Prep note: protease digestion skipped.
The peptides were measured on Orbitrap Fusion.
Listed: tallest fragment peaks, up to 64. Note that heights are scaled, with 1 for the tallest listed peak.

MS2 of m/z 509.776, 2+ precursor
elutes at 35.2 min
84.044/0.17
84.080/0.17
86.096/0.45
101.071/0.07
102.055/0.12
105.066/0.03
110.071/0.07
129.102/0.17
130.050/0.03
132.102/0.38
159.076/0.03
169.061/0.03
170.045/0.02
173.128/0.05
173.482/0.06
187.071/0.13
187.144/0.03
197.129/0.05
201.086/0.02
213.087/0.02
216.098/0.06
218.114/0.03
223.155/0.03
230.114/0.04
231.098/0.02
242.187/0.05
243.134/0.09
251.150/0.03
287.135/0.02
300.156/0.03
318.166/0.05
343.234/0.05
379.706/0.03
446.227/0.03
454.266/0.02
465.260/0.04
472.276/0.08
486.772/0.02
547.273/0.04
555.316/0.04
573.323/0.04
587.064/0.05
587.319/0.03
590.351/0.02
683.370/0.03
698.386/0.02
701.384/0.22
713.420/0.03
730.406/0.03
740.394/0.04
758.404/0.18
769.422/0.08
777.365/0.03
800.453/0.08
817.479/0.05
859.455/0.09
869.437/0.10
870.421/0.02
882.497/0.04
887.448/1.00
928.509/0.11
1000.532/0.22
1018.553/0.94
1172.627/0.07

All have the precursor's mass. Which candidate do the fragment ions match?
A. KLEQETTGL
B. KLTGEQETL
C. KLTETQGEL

KLTETQGEL, option C.

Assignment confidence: 0.99
Fragment annotation: E-H2O immonium = 84.04, K-NH3 immonium = 84.08, L/I immonium = 86.10, Q immonium = 101.07, E immonium = 102.06, y1 = 132.10, internal GE-CO = 159.08, internal GE-H2O = 169.06, internal GE = 187.07, internal TE-H2O = 213.09, internal TQ = 230.11, internal TE = 231.10, b2 = 242.19, y2-H2O = 243.13, internal TQG = 287.14, y3-H2O = 300.16, y3 = 318.17, b3 = 343.23, b7^2+ = 379.71, y4 = 446.23, b4-H2O = 454.27, b4 = 472.28, y5 = 547.27, b5-H2O = 555.32, b5 = 573.32, b6-H2O = 683.37, b6 = 701.38, a7 = 730.41, b7-H2O = 740.39, b7 = 758.40, y7 = 777.37, a8 = 859.46, b8-H2O = 869.44, b8-NH3 = 870.42, b8 = 887.45